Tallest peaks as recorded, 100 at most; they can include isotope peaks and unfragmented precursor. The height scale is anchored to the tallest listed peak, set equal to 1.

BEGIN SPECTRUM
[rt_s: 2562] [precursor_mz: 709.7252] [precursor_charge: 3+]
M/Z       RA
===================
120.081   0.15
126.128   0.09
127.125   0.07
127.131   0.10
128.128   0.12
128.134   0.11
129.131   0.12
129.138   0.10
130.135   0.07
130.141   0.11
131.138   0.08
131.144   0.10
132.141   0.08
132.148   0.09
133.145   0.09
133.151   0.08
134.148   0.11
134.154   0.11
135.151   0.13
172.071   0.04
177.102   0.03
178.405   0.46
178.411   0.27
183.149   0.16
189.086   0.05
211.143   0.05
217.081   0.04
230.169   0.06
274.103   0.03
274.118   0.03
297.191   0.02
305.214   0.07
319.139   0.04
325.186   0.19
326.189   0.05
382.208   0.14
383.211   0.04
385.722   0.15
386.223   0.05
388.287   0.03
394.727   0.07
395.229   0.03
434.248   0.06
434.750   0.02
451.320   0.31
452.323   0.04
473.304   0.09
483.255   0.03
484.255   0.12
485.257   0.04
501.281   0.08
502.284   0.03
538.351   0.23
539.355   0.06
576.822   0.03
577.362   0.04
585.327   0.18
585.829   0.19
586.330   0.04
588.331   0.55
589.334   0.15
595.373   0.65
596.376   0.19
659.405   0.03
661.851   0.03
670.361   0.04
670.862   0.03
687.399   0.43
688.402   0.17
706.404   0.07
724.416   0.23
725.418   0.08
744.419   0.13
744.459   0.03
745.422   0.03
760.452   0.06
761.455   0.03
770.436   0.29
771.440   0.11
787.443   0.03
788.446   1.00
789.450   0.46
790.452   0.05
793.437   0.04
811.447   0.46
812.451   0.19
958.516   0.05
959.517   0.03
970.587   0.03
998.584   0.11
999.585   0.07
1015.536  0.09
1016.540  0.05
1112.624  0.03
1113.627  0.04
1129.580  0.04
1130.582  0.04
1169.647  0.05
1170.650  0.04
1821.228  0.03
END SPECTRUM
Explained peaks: 788.446 -> b5 | 595.373 -> y3 | 588.331 -> b3 | 811.447 -> y5 | 789.450 -> b5 isotope | 687.399 -> b4 | 451.320 -> y1 | 770.436 -> b5-H2O | 538.351 -> y2 | 724.416 -> y4 | 596.376 -> y3 isotope | 325.186 -> internal-PLN | 812.451 -> y5 isotope | 688.402 -> b4 isotope | 183.149 -> internal-PL-CO | 120.081 -> imm. F | 589.334 -> b3 isotope | 382.208 -> internal-PLNG | 135.151 -> tag reporter | 128.128 -> tag reporter | 129.131 -> tag reporter | 998.584 -> b7 | 771.440 -> b5-H2O isotope | 134.154 -> tag reporter | 130.141 -> tag reporter | 134.148 -> tag reporter | 128.134 -> tag reporter | 129.138 -> tag reporter | 131.144 -> tag reporter | 127.131 -> tag reporter | 126.128 -> tag reporter | 1015.536 -> y7 | 132.148 -> tag reporter | 473.304 -> b2 | 133.145 -> tag reporter | 131.138 -> tag reporter | 132.141 -> tag reporter | 725.418 -> y4 isotope | 133.151 -> tag reporter | 127.125 -> tag reporter | 130.135 -> tag reporter | 999.585 -> b7 isotope | 706.404 -> y4-H2O | 305.214 -> tag ion | 539.355 -> y2 isotope | 760.452 -> a5 | 1169.647 -> b9 | 958.516 -> y6 | 211.143 -> internal-PL | 790.452 -> b5 2nd isotope | 189.086 -> internal-SE-CO | 1016.540 -> y7 isotope | 326.189 -> internal-PLN isotope | 793.437 -> y5-H2O | 452.323 -> y1 isotope | 1130.582 -> y8 isotope | 1129.580 -> y8 | 383.211 -> internal-PLNG isotope | 577.362 -> y3-H2O | 217.081 -> internal-SE | 1170.650 -> b9 isotope | 319.139 -> internal-NGF | 670.361 -> y10 2+ | 172.071 -> internal-NG | 1113.627 -> b8 isotope | 659.405 -> a4 | 761.455 -> a5 isotope | 970.587 -> a7 | 959.517 -> y6 isotope | 1112.624 -> b8 | 661.851 -> y10-NH3 2+ | 670.862 -> y10 2+ isotope | 274.103 -> internal-SEG
Assignment: (tmtpro)-PADVTPLNGFSEGSK(tmtpro) (0.99)
Error: +1.5 ppm
Bonds covered: 12 of 14
Protein match: Microtubule-associated protein 1B (MAP1B, P46821)
Species: Homo sapiens

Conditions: This one is from Homo sapiens. Digestion was done with trypsin. Instrument used: Orbitrap Fusion Lumos. Fragmentation used: HCD.